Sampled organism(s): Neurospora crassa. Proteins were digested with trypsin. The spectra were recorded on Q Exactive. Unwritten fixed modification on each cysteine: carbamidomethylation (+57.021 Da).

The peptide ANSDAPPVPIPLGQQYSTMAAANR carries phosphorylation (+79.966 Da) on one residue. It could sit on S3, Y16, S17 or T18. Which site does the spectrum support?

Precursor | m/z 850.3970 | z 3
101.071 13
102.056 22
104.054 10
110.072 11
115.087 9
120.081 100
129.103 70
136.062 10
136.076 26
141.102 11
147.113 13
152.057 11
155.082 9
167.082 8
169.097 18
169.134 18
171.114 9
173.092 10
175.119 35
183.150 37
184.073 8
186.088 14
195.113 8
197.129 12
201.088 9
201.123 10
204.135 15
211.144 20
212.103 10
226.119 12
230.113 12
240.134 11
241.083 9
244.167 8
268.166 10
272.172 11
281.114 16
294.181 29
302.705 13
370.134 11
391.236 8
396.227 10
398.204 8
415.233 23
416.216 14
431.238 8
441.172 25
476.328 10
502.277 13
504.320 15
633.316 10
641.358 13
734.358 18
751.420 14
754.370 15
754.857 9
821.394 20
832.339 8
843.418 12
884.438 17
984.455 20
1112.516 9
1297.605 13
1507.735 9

The peptide is ANS[Phospho]DAPPVPIPLGQQYSTMAAANR, with the modification on S3. y14^2 at 754.370, y9 at 984.455 and y12 at 1297.605 will fit S3 but will not fit Y16. The modification must be on S3, not on S17, to fit y14^2 at 754.370, y8 at 821.394 and y9 at 984.455. It is S3, and not T18, that fits y14^2 at 754.370, y8 at 821.394 and y9 at 984.455.

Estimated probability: 0.99
Labelled peaks:
* 175.119 = y1
* 431.238 = y4
* 502.277 = y5
* 633.316 = y6
* 734.358 = y7
* 821.394 = y8
* 984.455 = y9
* 1112.516 = y10
* 1297.605 = y12
* 1507.735 = y14
* 754.370 = y14^2
* 186.088 = b2
* 370.134 = b4-H3PO4
* 441.172 = b5-H3PO4
* 268.166 = internal-PLG
* 294.181 = internal-PPV
* 391.236 = internal-PPVP
* 396.227 = internal-PLGQ
* 504.320 = internal-PPVPI
* 101.071 = immonium Q
* 104.054 = immonium M
* 136.076 = immonium Y